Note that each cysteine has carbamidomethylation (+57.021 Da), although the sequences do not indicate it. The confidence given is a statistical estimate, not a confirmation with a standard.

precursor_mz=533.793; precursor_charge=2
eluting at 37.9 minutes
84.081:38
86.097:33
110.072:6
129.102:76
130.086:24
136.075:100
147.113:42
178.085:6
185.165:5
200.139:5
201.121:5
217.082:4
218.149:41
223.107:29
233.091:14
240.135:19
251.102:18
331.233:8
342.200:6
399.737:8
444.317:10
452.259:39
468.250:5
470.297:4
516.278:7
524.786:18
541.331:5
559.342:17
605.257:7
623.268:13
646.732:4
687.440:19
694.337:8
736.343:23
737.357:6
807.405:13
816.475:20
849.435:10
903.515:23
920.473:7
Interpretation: YSEKDIIAK (near certain, 99%)
Modifications: none | Chemical formula: C48H79N11O16 | Bond coverage: 8 of 8 | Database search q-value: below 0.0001 | Protein: Endolytic murein transglycosylase (mltG, A0ABM5LZ57) | Position in protein: 150-158 | Species: Bacillus atrophaeus | Measured neutral mass: 1065.571 Da
Fragment assignments: 147.113 y(1); 218.149 y(2); 331.233 y(3); 444.317 y(4); 559.342 y(5); 687.440 y(6); 816.475 y(7); 903.515 y(8); 452.259 y(8)^2+; 251.102 b(2); 623.268 b(5); 736.343 b(6); 849.435 b(7); 920.473 b(8); 129.102 y(1)-H2O; 130.086 y(1)-NH3; 200.139 y(2)-H2O; 201.121 y(2)-NH3; 541.331 y(5)-H2O; 399.737 y(7)-H2O^2+; 233.091 b(2)-H2O; 605.257 b(5)-H2O; 223.107 a(2); 524.786 precursor-H2O^2+; 217.082 internal SE; 342.200 internal DII; 470.297 internal KDII; 84.081 immonium K-NH3; 86.097 immonium L/I; 136.075 immonium Y

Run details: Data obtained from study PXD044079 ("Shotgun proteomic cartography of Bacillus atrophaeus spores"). The specimen is from Bacillus atrophaeus ATCC 9372. Experimental condition: strain: ATCC 9372; material: spores; extract: SDS-PAGE single band, trypsin digest. Proteins were cut into peptides with trypsin. The peptides were measured on Q Exactive HF.